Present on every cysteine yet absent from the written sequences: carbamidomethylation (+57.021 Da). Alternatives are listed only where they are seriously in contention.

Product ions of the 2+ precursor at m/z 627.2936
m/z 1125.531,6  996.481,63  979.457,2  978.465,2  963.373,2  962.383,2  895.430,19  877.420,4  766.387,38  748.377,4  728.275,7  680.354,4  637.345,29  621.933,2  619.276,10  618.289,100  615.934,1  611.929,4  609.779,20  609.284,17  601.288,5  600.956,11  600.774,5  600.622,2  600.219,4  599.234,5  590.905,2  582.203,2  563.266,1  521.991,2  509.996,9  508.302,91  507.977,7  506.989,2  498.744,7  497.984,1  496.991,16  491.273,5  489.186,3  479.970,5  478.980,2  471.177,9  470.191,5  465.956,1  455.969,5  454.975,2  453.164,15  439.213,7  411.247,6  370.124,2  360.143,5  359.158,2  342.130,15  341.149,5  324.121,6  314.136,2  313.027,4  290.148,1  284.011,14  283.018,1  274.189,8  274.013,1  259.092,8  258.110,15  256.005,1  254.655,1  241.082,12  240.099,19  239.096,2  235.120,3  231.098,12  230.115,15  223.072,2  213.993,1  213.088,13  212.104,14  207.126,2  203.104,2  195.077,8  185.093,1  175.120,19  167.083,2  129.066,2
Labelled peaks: 175.120: y1 +R; 274.189: y2 +V; 411.247: y3 +H; 508.302: y4 +P; 637.345: y5 +E; 766.387: y6 +E; 895.430: y7 +E; 996.481: y8 +T; 498.744: y8(2+); 1125.531: y9 +E; 563.266: y9(2+); 258.110: b2 +QE; 359.158: b3 +T; 491.273: y4-NH3; 748.377: y6-H2O; 877.420: y7-H2O; 439.213: y7-H2O(2+); 978.465: y8-H2O; 979.457: y8-NH3; 240.099: b2-H2O; 241.082: b2-NH3; 341.149: b3-H2O; 342.130: b3-NH3; 470.191: b4-H2O; 471.177: b4-NH3; 599.234: b5-H2O; 600.219: b5-NH3; 728.275: b6-H2O; 962.383: b8-H2O; 963.373: b8-NH3; 230.115: a2; 618.289: prec-H2O(2+); 203.104: int ET-CO; 207.126: int PH-CO; 213.088: int ET-H2O; 231.098: int ET; 235.120: int PH; 259.092: int EE; 360.143: int ETE; 489.186: int ETEE
Best hit: QETEEEPHVR
Posterior probability: 0.99
Molecular formula: C51H80N16O21
Calculated mass: 1252.5684 Da
Error: +3.4 ppm
Share of listed intensity explained: 72%
Cleavages seen: 9 of 9
Organism: Homo sapiens
Observed mass: 1252.573 Da

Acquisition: The material is from Homo sapiens. Spectra were acquired by HCD fragmentation.